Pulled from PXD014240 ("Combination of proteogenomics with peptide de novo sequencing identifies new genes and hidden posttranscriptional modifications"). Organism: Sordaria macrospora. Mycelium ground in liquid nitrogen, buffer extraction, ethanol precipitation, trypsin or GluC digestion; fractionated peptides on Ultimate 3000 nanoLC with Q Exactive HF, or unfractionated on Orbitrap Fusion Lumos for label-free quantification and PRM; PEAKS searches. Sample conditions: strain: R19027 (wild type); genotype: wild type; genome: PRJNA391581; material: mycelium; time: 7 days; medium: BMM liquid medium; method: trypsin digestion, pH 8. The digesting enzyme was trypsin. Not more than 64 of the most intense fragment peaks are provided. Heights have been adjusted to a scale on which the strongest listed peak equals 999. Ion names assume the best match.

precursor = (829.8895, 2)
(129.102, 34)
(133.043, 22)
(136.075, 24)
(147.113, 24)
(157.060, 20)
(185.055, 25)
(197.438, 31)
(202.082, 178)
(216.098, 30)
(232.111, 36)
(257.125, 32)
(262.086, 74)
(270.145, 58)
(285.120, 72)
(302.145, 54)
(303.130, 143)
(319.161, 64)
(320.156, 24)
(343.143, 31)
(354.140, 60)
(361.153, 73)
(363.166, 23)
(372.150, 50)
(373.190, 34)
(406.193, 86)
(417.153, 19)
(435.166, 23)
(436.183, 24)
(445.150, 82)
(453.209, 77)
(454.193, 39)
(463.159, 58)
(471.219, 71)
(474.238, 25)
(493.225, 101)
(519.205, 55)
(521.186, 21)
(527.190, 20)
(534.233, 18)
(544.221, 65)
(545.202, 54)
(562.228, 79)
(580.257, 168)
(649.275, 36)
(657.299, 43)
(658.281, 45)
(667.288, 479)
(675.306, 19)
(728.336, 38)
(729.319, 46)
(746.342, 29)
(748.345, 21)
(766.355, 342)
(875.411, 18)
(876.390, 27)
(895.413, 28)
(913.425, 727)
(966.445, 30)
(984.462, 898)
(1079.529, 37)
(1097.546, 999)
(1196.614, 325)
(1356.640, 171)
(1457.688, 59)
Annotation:
147.113	y1 +K
319.161	y3 +GD
406.193	y4 +S
493.225	y5 +S
580.257	y6 +S
667.288	y7 +S
766.355	y8 +V
913.425	y9 +F
984.462	y10 +A
1097.546	y11 +L
1196.614	y12 +V
1356.640	y13 +C[Carbamidomethyl]
1457.688	y14 +T
202.082	b2 +SN
303.130	b3 +T
463.159	b4 +C[Carbamidomethyl]
562.228	b5 +V
675.306	b6 +L
746.342	b7 +A
129.102	y1-H2O
649.275	y7-H2O
748.345	y8-H2O
895.413	y9-H2O
966.445	y10-H2O
185.055	b2-NH3
285.120	b3-H2O
445.150	b4-H2O
544.221	b5-H2O
545.202	b5-NH3
657.299	b6-H2O
658.281	b6-NH3
728.336	b7-H2O
729.319	b7-NH3
875.411	b8-H2O
876.390	b8-NH3
435.166	a4
534.233	a5
216.098	internal NT
262.086	internal TC[Carbamidomethyl]
343.143	internal TC[Carbamidomethyl]V-H2O
361.153	internal TC[Carbamidomethyl]V
373.190	internal C[Carbamidomethyl]VL
474.238	internal TC[Carbamidomethyl]VL
133.043	imm C(cam)
Ranking:
1) SNTC[Carbamidomethyl]VLAFVSSSSGDK 99%
Modifications: carbamidomethylation on C4
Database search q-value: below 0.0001
Species: Sordaria macrospora
Measured neutral mass: 1657.764 Da
Order not shown by the fragments: S1-N2, G14-D15